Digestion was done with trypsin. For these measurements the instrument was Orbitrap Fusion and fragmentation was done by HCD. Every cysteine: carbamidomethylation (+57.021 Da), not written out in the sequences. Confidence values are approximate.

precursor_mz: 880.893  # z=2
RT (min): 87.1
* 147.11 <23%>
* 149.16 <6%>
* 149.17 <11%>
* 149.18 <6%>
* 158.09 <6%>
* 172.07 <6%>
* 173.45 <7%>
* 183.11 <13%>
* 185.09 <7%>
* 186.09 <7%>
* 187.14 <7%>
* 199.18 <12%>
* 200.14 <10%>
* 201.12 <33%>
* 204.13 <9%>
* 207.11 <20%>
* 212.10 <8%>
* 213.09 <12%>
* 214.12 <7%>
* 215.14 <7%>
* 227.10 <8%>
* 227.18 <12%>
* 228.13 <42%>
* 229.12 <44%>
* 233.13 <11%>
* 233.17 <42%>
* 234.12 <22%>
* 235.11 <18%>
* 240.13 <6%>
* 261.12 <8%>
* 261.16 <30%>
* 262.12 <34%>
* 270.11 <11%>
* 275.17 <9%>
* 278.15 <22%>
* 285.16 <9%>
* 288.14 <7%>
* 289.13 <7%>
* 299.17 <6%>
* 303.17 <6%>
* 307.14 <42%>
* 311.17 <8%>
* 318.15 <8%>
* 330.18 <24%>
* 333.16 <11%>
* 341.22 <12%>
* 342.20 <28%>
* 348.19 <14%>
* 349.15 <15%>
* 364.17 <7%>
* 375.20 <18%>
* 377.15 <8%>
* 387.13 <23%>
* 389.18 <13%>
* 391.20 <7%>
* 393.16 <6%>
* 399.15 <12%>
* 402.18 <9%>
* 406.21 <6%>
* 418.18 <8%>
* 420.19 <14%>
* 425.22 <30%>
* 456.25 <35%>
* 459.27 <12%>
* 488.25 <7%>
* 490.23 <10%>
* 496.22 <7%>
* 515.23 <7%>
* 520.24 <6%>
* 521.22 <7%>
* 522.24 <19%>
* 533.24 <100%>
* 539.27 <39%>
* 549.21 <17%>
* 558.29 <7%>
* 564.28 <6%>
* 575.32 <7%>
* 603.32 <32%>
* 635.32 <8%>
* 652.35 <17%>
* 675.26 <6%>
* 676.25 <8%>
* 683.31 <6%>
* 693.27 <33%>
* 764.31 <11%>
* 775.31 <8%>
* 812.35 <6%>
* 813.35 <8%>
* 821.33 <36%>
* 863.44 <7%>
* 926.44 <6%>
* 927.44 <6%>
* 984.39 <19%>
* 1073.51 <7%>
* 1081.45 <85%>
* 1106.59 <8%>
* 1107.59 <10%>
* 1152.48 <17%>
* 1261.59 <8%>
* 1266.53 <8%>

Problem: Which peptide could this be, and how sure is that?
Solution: LFSFNAPYGACPECK
Match confidence: 99%

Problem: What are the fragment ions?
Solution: 147.11 y1, 307.14 y2, 533.24 y4, 693.27 y5, 764.31 y6, 821.33 y7, 984.39 y8, 1081.45 y9, 1152.48 y10, 1266.53 y11, 261.16 b2, 348.19 b3, 289.13 y2-18, 418.18 y3-18, 515.23 y4-18, 675.26 y5-18, 676.25 y5-17, 330.18 b3-18, 233.17 a2, 318.15 internal-PYG, 333.16 internal-FNA, 349.15 internal-SFN, 387.13 internal-CPE, 389.18 internal-APYG, 420.19 internal-SFNA, 496.22 internal-FSFN, 549.21 internal-PYGAC

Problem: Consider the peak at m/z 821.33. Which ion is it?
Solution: The m/z 821.33 peak is y7, meaning the last 7 residues (GACPECK), charge 1+.

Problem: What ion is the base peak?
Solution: m/z 533.24 corresponds to y4, i.e. the last 4 residues (PECK), charge 1+.

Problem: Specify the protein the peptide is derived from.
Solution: UvrABC system protein A (uvrA, D5RCJ7), residues 284 to 298.